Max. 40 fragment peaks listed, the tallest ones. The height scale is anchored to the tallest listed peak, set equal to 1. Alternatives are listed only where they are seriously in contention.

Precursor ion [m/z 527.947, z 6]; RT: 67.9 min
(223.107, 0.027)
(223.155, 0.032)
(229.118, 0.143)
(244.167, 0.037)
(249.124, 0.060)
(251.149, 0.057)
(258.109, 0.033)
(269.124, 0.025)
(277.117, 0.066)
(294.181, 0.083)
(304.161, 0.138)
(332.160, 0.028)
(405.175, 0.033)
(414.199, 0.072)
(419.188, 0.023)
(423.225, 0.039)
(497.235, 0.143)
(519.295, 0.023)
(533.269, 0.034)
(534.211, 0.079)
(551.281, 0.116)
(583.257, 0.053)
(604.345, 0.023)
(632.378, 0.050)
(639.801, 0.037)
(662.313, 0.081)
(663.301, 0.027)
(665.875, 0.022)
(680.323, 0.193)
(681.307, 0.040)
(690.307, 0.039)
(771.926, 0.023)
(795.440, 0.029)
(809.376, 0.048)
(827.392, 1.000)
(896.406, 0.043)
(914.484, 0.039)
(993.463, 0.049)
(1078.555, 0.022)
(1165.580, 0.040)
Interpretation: HLQLAGHKPYALVGGATGLIGDPSFKDDER [90%]
Formula: C141H220N40O43
Share of listed intensity explained: 28%
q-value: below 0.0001
Protein: Tyrosine--tRNA ligase (tyrS, Q8DS44)
Location: 57-86
Species: Streptococcus mutans
Stretches of unproven order: H1-L2, Q3-G15, A16-L19, G21-D22, E29-R30
Peak assignments:
223.155 → a2
251.149 → b2
304.161 → y2
332.160 → PYA internal
419.188 → y3
497.235 → y8^2
534.211 → y4
583.257 → y10^2
639.801 → y11^2
662.313 → y5
690.307 → PSFKDD internal
771.926 → b15^2
809.376 → y6
896.406 → y7
993.463 → y8

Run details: The sample originates from Streptococcus mutans serotype C. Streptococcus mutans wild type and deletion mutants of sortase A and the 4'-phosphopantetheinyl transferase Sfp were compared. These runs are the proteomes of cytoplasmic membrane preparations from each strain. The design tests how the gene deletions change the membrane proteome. Recorded for this sample: material: cytoplasmic membrane; medium: Terleckyj defined medium; genotype: sfp deletion. Digestion: trypsin. The mass spectrometer was Q Exactive HF.